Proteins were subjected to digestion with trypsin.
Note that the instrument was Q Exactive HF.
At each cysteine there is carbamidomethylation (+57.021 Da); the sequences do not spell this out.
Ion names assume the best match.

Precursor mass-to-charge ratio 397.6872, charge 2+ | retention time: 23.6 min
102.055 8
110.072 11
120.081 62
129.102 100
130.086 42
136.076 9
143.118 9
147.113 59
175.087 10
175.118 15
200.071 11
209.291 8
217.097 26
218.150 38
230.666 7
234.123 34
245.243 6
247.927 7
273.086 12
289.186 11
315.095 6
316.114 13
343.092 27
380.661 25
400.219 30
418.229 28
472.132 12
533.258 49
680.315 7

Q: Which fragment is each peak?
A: 102.055 imm. E | 120.081 imm. F | 129.102 y1-H2O | 130.086 y1-NH3 | 147.113 y1 | 218.150 y2 | 234.123 a2 | 289.186 y3 | 316.114 DEA internal | 400.219 y4-H2O | 418.229 y4 | 533.258 y5 | 680.315 y6

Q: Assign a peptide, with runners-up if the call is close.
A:
#1 NFDEAAK [firm, 99%]

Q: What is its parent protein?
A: Cytochrome c oxidase assembly factor 7 (COA7, Q96BR5), residues 50 to 56.

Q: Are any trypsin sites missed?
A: It has none.

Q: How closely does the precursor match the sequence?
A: That is an error of -1.0 ppm, since the calculated m/z is 397.6876.